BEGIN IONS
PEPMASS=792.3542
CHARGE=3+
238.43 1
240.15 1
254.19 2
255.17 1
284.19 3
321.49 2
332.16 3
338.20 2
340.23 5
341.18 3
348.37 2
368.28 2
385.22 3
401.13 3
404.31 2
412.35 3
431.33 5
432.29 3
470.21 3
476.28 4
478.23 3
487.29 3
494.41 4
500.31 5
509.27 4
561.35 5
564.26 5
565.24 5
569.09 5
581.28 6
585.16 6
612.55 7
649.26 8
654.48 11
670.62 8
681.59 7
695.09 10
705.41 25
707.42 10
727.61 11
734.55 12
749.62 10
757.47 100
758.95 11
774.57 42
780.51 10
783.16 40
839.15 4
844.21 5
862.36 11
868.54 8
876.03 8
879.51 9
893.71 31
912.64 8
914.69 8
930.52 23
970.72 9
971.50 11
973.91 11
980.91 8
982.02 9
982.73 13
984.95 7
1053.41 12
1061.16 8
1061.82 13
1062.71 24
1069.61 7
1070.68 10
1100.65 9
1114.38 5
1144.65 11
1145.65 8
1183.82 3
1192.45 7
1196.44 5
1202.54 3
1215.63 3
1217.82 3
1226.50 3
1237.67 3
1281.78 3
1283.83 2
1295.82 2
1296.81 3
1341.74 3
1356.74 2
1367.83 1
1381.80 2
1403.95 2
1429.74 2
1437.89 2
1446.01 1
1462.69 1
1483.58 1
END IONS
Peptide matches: not identified
Neutral mass: 2374.041 Da

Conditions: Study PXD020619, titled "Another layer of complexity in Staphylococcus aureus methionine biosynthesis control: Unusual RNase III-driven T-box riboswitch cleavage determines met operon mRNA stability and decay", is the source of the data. The origin of the sample is Staphylococcus aureus subsp. aureus str. Newman. Recorded for this sample: strain: Newman; material: cells; medium: chemically defined medium without methionine; treatment: methionine addition after methionine deprivation; dose: 10 mM methionine. The protein sample was treated with trypsin for digestion. The fragment scans are low resolution (about ±0.5 m/z).